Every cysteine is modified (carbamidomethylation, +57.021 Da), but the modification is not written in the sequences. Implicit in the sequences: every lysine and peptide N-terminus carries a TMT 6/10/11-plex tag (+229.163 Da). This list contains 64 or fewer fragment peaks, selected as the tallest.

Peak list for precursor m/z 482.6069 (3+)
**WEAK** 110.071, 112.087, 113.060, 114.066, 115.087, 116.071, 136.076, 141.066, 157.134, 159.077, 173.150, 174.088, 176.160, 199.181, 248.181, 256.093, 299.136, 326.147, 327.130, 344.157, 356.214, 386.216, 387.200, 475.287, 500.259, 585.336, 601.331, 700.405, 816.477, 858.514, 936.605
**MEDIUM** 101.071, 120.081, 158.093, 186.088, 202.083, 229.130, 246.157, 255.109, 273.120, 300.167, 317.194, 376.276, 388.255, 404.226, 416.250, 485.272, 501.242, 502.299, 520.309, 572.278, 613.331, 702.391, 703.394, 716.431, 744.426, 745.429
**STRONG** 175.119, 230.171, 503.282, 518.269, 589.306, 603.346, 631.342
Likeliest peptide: WSQLLANSAAR 0.99
Modified residues: only the fixed ones
Molecular formula: C61[13C]4H105N18[15N]O18
Calculated monoisotopic mass: 1444.7990 Da
Intensity explained: 78%
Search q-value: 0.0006
Taxon: Homo sapiens
Measured neutral mass: 1444.799 Da
Residues the ladder does not order: none
Annotated peaks: 101.071 -> Q immonium, 112.087 -> R-NH3 immonium, 141.066 -> SA-H2O internal, 158.093 -> y1-NH3, 159.077 -> SA internal, 174.088 -> NS-CO internal, 175.119 -> y1, 186.088 -> AN internal, 202.083 -> NS internal, 229.130 -> y2-NH3, 230.171 -> cleaved tag, 246.157 -> y2, 255.109 -> ANS-H2O internal, 273.120 -> ANS internal, 300.167 -> y3-NH3, 317.194 -> y3, 344.157 -> ANSA internal, 386.216 -> y4-H2O, 387.200 -> y4-NH3, 388.255 -> a1, 404.226 -> y4, 416.250 -> b1, 475.287 -> a2, 485.272 -> b2-H2O, 500.259 -> y5-H2O, 501.242 -> y5-NH3, 503.282 -> b2, 518.269 -> y5, 572.278 -> y6-NH3, 589.306 -> y6, 603.346 -> a3, 613.331 -> b3-H2O, 631.342 -> b3, 702.391 -> y7, 716.431 -> a4, 744.426 -> b4

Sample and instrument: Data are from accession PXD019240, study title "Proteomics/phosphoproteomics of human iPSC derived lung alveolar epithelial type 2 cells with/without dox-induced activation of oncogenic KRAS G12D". The sample material stems from Homo sapiens. Recorded for this sample: strain: iPSC line with NKX2-1 GFP and SFTPC tdTomato reporters; material: iPSC-derived alveolar epithelial type 2 cells; genotype: doxycycline-inducible KRAS G12D in AAVS1; extract: whole proteome; tmt mix: doxycycline vs vehicle. Digest: trypsin. Acquisition instrument: Q Exactive HF-X. Note that fragments of known charge are reported as if singly charged.